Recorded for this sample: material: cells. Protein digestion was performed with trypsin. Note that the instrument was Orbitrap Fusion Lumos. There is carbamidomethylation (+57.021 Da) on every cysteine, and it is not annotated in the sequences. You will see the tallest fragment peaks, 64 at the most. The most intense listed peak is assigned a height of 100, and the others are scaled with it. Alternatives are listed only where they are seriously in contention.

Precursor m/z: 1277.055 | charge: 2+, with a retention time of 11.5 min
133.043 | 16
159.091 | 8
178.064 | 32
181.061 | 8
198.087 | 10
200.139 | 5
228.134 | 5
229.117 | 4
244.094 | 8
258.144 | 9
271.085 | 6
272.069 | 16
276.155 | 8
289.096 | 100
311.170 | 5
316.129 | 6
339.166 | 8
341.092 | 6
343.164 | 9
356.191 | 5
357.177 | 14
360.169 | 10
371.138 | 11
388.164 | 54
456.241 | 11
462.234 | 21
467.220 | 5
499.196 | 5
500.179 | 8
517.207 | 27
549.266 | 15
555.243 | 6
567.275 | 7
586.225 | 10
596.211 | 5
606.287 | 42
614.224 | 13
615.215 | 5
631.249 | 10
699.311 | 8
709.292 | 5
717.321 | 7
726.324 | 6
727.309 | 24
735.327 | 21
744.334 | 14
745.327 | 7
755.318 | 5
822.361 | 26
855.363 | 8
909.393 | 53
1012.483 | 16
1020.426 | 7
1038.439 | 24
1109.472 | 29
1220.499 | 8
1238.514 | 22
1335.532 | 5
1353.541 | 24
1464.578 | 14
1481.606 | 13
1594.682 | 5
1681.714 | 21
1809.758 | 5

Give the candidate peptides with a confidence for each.
CQVENLQSLQDEAESSEGSWEK
ID confidence: 99%

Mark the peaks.
ion	m/z
y2 +EK	276.155
y3 +W	462.234
y4 +S	549.266
y5 +G	606.287
y6 +E	735.327
y7 +S	822.361
y8 +S	909.393
y9 +E	1038.439
y10 +A	1109.472
y11 +E	1238.514
y12 +D	1353.541
y13 +Q	1481.606
y14 +L	1594.682
y15 +S	1681.714
y16 +Q	1809.758
b2 +CQ	289.096
b3 +V	388.164
b4 +E	517.207
b5 +N	631.249
b6 +L	744.334
y2-H2O	258.144
y6-H2O	717.321
y9-H2O	1020.426
y11-H2O	1220.499
y12-H2O	1335.532
y13-NH3	1464.578
b2-H2O	271.085
b2-NH3	272.069
b3-NH3	371.138
b4-H2O	499.196
b4-NH3	500.179
b5-NH3	614.224
b6-H2O	726.324
b6-NH3	727.309
b7-NH3	855.363
a1	133.043
a3	360.169
internal QV-CO	200.139
internal QV	228.134
internal VE	229.117
internal EN	244.094
internal WE	316.129
internal QVE-H2O	339.166
internal NLQ	356.191
internal QVE	357.177
imm. W	159.091